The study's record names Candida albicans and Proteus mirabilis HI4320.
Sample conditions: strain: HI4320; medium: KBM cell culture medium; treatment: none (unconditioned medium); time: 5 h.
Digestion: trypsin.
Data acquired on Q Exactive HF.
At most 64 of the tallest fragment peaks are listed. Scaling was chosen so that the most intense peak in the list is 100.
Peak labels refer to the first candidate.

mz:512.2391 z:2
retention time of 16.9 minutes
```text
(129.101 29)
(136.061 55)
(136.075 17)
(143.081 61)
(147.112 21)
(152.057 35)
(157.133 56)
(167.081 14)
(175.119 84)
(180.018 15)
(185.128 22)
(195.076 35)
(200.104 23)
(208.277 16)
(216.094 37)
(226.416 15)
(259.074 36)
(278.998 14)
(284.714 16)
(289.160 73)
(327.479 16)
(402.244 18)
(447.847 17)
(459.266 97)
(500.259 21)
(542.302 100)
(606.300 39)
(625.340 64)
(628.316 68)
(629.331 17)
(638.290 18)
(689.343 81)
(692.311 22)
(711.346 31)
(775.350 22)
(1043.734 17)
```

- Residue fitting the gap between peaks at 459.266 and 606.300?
  A residue mass of 147.035, that of methionine (M) with oxidation, matches the observed gap of 147.034.

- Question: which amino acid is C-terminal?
  R = arginine.

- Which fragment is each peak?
  - 143.08: b2
- 175.12: y1
- 289.16: y2
- 402.24: y3
- 459.27: y4
- 542.30: y5-CH4SO
- 606.30: y5

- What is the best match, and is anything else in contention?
  AAQM[Oxidation]M[Oxidation]GINR
Confidence: very strong, 99%